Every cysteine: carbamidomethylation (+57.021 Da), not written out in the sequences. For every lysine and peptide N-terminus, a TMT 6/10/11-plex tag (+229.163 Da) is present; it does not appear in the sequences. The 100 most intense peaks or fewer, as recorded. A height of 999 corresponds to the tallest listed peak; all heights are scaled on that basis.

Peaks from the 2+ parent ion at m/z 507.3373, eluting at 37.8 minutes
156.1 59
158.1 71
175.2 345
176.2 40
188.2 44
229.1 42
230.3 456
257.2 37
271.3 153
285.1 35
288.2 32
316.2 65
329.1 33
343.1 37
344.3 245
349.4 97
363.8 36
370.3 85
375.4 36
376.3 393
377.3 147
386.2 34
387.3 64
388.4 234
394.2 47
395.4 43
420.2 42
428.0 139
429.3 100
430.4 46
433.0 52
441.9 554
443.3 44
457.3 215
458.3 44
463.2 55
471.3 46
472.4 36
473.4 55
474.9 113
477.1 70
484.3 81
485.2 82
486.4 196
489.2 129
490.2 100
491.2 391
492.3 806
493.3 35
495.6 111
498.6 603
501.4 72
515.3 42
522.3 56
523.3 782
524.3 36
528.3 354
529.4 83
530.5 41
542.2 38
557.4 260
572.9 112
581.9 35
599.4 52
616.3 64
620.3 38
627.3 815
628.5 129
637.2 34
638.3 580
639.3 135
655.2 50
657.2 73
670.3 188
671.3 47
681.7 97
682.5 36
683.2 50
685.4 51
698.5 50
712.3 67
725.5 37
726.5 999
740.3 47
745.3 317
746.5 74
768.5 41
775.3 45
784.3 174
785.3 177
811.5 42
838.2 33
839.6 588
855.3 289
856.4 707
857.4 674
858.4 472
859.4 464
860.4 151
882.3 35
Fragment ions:
  175.2 y1+
  288.2 y2+
  387.3 y3+
  486.4 y4+
  557.4 y5+
  670.3 y6+
  344.3 b1+
  457.3 b2+
  528.3 b3+
  627.3 b4+
  726.5 b5+
  839.6 b6+
  158.1 y1-NH3+
  370.3 y3-NH3+
  316.2 a1+
  429.3 a2+
  498.6 precursor-H2O++
  458.3 b2+ isotope
  529.4 b3+ isotope
  628.5 b4+ isotope
  671.3 y6+ isotope
Best hit: NLAVVLR
Match confidence: confident, 99%
Precursor mass error: +0.4 ppm
Share of listed intensity explained: 33%
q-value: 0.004
Species: Homo sapiens
Precursor neutral mass: 1012.660 Da

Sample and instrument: Sample organism: Homo sapiens. Recorded for this sample: material: cells (streptavidin-enriched proximity-labeled proteins); genotype: doxycycline-inducible AT1R-APEX overexpression; extract: biotin-streptavidin enrichment; method: TMT multiplexed labeling, Orbitrap. The digest was prepared with trypsin. How were the ions fragmented? By CID. Fragment tolerance: 0.5 m/z.